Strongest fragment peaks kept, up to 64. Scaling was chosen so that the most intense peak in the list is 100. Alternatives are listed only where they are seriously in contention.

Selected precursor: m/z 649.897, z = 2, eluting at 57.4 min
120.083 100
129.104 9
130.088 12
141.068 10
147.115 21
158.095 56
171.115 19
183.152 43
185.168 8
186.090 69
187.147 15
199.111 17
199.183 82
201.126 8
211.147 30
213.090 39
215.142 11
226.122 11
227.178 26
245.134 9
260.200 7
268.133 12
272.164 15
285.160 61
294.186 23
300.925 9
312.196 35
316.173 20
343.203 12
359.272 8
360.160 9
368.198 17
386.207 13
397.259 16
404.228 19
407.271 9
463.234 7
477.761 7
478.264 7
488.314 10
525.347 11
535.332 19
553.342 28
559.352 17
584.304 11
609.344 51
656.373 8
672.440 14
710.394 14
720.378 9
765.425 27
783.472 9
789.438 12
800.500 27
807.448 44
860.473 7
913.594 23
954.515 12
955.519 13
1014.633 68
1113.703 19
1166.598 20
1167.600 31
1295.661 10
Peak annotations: 147.115 -> y1, 359.272 -> y3, 488.314 -> y4, 559.352 -> y5, 672.440 -> y6, 800.500 -> y7, 1014.633 -> y9, 1113.703 -> y10, 186.090 -> b2, 285.160 -> b3, 386.207 -> b4, 129.104 -> y1-H2O, 130.088 -> y1-NH3, 783.472 -> y7-NH3, 268.133 -> b3-NH3, 368.198 -> b4-H2O, 609.344 -> b6-H2O, 158.095 -> a2, 272.164 -> internal AVT, 343.203 -> internal TIQ
Call: NAVTIQLAELVK (prob. 99%)
Modified residues: none
Explained intensity: 37%
Cleavages seen: 9 of 11
Precursor neutral mass: 1297.779 Da

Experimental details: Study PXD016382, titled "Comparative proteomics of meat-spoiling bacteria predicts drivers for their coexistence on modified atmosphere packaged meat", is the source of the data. Sample conditions: material: bacterial cells; medium: meat simulation medium; time: exponential growth phase. Cleaved with trypsin. Acquisition: HCD on Q Exactive HF-X.